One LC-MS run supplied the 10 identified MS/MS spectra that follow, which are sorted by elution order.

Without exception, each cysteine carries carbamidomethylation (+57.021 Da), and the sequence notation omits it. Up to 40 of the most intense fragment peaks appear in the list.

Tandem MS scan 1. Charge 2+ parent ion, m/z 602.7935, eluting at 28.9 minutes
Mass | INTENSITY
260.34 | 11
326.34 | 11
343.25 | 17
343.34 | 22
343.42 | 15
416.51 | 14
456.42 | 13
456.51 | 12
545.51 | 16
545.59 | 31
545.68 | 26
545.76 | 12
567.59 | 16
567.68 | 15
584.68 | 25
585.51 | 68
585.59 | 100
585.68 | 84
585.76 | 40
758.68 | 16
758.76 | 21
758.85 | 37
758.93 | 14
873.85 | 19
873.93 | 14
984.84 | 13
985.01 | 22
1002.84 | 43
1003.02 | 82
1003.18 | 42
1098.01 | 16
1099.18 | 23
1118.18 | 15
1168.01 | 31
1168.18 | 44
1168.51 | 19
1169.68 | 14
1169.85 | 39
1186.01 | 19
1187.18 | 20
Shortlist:
#1 SDEDNVEIRK (90%)
Ions assigned:
mz,ion
416.51,y3
545.59,y4
758.85,y6
873.85,y7
984.84,y8-18
1003.02,y8

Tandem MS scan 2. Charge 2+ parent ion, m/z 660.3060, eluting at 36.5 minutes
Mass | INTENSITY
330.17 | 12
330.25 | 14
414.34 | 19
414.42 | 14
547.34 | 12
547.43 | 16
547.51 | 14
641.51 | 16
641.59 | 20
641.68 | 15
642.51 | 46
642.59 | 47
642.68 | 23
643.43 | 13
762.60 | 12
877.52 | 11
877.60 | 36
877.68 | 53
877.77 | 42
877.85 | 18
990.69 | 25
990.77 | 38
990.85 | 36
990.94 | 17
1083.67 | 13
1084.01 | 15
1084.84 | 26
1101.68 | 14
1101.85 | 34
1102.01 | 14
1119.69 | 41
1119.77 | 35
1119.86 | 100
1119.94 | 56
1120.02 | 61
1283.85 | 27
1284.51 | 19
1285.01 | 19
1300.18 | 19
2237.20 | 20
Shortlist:
#1 TVEIDNTDAEGR (90%)
Ions assigned:
mz,ion
330.25,b3
414.42,y4-18
547.43,y5
762.60,y7
877.68,y8
990.77,y9
1101.68,y10-18
1119.86,y10

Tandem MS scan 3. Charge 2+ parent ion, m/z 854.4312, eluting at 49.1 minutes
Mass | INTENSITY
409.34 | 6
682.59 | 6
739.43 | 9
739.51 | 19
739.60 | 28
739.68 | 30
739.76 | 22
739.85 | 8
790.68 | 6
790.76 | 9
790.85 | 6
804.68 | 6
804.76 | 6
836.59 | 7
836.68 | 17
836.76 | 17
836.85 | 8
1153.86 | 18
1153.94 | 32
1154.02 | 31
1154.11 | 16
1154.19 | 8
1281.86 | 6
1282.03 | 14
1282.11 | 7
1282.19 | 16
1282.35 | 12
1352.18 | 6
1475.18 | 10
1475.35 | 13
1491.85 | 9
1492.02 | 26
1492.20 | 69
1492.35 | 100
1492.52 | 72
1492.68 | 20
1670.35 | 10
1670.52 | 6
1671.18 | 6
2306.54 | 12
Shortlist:
#1 TDPIKGEYGAISNSQK (90%)
Ions assigned:
mz,ion
409.34,b4-18
804.76,y8
1153.94,y11
1282.03,y12
1475.18,y14-17
1492.20,y14

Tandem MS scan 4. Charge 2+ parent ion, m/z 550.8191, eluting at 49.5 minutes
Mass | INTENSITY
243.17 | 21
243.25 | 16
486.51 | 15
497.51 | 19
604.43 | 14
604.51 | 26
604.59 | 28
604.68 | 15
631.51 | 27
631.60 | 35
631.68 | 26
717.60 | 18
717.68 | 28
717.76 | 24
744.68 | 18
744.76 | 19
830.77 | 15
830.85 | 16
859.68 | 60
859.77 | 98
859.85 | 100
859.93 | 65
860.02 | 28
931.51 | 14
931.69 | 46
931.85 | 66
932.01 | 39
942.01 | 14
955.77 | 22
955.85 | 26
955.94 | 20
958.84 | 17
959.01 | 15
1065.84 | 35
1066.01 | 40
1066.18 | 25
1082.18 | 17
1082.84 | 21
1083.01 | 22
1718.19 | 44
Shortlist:
#1 AAQIISEQIK (90%)
Ions assigned:
mz,ion
243.17,a3
497.51,b5
604.59,y5
717.68,y6
830.85,y7
958.84,y8

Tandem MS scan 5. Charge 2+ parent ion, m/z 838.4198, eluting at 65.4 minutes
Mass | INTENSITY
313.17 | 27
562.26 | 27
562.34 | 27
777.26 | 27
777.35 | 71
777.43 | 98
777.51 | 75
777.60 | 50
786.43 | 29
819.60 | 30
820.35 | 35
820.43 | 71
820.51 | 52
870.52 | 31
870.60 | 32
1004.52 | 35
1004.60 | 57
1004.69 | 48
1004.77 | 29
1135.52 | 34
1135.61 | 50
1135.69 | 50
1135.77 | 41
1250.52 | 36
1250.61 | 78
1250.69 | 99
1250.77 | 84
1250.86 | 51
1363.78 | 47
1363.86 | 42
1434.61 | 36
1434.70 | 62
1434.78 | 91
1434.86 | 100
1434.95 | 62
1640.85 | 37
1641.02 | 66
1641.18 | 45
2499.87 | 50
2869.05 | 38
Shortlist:
#1 LQAIDMNLSQSDVNK (90%)
Ions assigned:
mz,ion
313.17,b3
562.34,y5
777.43,y7
786.43,b7
1004.60,y9
1135.69,y10
1250.69,y11
1363.78,y12
1434.86,y13

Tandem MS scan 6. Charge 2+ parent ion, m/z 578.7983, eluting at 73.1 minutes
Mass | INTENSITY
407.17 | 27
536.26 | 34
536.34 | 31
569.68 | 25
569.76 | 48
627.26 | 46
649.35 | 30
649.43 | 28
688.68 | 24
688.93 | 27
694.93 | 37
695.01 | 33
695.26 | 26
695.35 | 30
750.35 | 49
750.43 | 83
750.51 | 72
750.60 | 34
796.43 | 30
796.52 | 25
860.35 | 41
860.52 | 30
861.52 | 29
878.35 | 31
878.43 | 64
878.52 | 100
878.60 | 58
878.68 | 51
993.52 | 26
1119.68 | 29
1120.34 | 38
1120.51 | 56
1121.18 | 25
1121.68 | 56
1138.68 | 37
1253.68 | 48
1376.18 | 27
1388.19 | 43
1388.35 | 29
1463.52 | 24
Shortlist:
#1 YDQTLELFK (99%)
Ions assigned:
mz,ion
407.17,b3 or y3
536.26,y4
569.76,prec-18^2
649.35,y5
750.43,y6
860.52,y7-18
878.52,y7
993.52,y8

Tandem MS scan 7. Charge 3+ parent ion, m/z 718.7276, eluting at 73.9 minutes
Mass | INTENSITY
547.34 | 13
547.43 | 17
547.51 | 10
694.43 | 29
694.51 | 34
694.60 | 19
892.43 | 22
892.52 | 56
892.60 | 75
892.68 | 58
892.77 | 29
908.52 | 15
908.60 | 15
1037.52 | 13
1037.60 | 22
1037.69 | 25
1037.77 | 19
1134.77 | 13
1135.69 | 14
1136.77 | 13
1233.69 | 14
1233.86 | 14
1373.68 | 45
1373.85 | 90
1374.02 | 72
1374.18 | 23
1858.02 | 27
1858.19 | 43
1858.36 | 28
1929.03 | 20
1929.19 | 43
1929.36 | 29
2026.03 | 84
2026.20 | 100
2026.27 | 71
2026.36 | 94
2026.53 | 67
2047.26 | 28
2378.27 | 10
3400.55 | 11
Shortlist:
#1 KPASYNGIVGFKPTYGVISR (90%)
Ions assigned:
mz,ion
547.43,b5
694.51,y6
892.60,y8
1134.77,b11
1858.19,y17
1929.19,y18
2026.20,y19

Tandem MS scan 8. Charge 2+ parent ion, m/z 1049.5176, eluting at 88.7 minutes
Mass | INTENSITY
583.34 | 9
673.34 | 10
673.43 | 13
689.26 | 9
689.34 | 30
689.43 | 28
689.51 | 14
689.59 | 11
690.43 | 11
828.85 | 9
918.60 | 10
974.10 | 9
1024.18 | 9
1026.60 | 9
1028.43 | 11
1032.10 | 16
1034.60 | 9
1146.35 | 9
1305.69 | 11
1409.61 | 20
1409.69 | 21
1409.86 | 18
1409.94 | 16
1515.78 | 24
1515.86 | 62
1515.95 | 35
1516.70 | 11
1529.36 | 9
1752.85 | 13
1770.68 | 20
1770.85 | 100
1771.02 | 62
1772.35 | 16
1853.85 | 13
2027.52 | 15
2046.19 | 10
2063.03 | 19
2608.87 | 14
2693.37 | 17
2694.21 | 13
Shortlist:
#1 VVEPSAPLSWDEVPM(ox)NGVR (90%)
Ions assigned:
mz,ion
583.34,b6
689.34,y6
1305.69,y11
1409.69,b13
1515.86,y13
1752.85,y16-18
1770.85,y16

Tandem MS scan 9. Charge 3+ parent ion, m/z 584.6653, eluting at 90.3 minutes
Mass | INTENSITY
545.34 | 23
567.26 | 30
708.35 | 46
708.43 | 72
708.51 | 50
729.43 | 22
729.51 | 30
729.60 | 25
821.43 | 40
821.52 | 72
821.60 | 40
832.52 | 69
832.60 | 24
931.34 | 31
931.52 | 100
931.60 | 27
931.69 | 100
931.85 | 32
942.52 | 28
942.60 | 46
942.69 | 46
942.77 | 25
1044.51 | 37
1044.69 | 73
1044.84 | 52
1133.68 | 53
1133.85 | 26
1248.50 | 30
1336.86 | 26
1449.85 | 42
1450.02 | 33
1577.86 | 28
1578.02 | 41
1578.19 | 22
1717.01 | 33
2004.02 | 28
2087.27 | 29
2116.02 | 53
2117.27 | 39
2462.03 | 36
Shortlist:
#1 VHAISPNLVIYELQR (99%)
Ions assigned:
mz,ion
545.34,y4
708.43,y5
821.52,y6
832.52,b8
931.52,b9
1044.69,b10
1336.86,b12
1449.85,b13
1578.02,b14

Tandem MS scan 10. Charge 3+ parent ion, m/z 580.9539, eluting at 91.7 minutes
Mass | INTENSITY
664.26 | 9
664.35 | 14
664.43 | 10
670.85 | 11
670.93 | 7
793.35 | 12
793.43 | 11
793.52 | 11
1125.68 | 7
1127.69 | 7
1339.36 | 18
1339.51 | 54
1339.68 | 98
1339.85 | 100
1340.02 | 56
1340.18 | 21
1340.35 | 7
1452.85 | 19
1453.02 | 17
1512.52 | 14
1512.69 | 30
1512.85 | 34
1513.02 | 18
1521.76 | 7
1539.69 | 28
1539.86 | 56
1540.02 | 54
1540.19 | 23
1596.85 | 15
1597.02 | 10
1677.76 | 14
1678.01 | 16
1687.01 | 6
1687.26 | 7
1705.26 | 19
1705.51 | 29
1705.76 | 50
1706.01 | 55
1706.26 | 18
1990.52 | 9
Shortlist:
#1 DIFGTISTIEYDPNR (90%)
Ions assigned:
mz,ion
664.35,y5
793.35,y6
1452.85,b13
1512.85,y13

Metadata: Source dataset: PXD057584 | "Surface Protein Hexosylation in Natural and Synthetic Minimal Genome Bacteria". The study covers Mycoplasmoides genitalium G37 and Mycoplasma mycoides subsp. capri str. GM12. Sample conditions: strain: JCVI-Syn3A; material: membrane-enriched cell fraction; genotype: synthetic minimal genome; medium: SP4 medium with 3 mg/mL maltose; time: stationary phase; extract: trypsin/Lys-C digest, C18 cleanup. The proteins had been digested by trypsin. Measured on LTQ Orbitrap Velos Pro. MS2 resolution: low (0.5 m/z tolerance).